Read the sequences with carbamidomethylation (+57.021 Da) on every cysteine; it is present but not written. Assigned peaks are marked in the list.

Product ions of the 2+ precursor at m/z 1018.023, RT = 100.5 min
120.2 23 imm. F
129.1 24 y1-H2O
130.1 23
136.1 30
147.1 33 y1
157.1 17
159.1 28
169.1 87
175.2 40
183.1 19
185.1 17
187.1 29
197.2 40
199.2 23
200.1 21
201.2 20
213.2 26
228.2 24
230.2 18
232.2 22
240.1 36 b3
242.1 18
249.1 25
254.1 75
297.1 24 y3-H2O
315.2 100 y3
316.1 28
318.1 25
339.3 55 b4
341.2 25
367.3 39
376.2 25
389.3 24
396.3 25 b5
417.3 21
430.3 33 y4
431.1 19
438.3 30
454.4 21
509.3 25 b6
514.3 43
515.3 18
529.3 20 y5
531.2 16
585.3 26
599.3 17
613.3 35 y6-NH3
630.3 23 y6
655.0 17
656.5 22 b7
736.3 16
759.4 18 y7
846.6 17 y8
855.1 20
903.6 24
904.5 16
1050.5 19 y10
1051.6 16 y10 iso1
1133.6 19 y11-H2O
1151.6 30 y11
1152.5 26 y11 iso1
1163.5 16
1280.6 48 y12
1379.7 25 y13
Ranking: {"AAPVGLFVETFGSETVDPAK": "99%"}
Intensity explained: 39%
Backbone bonds with an ion: 15 of 19
Protein match: S-adenosylmethionine synthase (metK, A0QWT3)
Protein positions: 322-341
Organism: Mycolicibacterium smegmatis
Observed mass: 2034.031 Da
Stretches of unproven order: A1-P3, F11-G12, P18-A19

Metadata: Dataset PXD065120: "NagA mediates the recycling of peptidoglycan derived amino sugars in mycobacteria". The analysed material came from Mycolicibacterium smegmatis. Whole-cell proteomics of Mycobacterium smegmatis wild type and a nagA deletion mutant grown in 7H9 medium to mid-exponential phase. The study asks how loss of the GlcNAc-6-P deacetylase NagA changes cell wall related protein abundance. Conditions of this sample: material: whole cells; medium: Middlebrook 7H9; time: mid-exponential phase (OD600 0.8); genotype: wild type. Peptides were produced with trypsin as the protease. Which instrument? Orbitrap Fusion. Fragments were measured at unit resolution, so match them within 0.5 m/z.